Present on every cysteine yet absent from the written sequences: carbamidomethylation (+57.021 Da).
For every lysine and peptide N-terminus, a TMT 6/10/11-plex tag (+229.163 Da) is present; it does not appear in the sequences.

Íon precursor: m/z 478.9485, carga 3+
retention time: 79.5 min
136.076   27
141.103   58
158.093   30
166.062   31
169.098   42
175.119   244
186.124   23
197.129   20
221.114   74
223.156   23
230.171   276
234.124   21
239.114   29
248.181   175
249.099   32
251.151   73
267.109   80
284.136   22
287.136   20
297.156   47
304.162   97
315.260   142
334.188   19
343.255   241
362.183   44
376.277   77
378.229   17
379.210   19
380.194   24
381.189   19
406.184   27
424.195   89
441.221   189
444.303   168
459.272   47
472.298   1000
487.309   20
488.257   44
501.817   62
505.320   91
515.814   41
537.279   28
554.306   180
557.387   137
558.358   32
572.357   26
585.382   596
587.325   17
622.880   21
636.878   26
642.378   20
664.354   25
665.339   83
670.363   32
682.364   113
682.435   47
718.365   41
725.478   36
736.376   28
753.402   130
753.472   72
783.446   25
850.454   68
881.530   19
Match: IELPAQLHER - 99%
Modifications: only the fixed ones | Monoisotopic mass: 1433.8194 Da | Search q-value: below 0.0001 | Source protein: Dedicator of cytokinesis protein 9 (Dock9, Q8BIK4) | Protein positions: 725-734 | Protein's organism: Mus musculus | Neutral mass: 1433.824 Da | Order taken from the database: none
Matched peaks:
m/z 141.103: PA-CO internal
m/z 158.093: y1-NH3
m/z 169.098: PA internal
m/z 175.119: y1
m/z 221.114: y3++
m/z 223.156: LH-CO internal
m/z 230.171: whole tag
m/z 239.114: HE-CO internal
m/z 249.099: HE-H2O internal
m/z 251.151: LH internal
m/z 267.109: HE internal
m/z 287.136: y2-NH3
m/z 297.156: PAQ internal
m/z 304.162: y2
m/z 315.260: a1
m/z 343.255: b1
m/z 362.183: LHE-H2O internal
m/z 379.210: QLH internal
m/z 380.194: LHE internal
m/z 424.195: y3-NH3
m/z 441.221: y3
m/z 444.303: a2
m/z 472.298: b2
m/z 537.279: y4-NH3
m/z 554.306: y4
m/z 557.387: a3
m/z 585.382: b3
m/z 664.354: y5-H2O
m/z 665.339: y5-NH3
m/z 682.364: y5
m/z 682.435: b4
m/z 725.478: a5
m/z 736.376: y6-NH3
m/z 753.402: y6
m/z 753.472: b5
m/z 850.454: y7
m/z 881.530: b6

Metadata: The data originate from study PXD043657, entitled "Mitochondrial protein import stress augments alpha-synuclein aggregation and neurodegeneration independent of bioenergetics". Taxon: Mus musculus. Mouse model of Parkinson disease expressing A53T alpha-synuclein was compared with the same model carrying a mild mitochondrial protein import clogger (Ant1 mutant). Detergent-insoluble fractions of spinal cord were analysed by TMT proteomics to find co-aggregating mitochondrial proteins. Conditions of this sample: material: spinal cord, Triton X-100 insoluble fraction; extract: 0.5% Triton X-100 insoluble fraction. The enzyme used for digestion was trypsin. The instrument in this experiment was Orbitrap Fusion Lumos.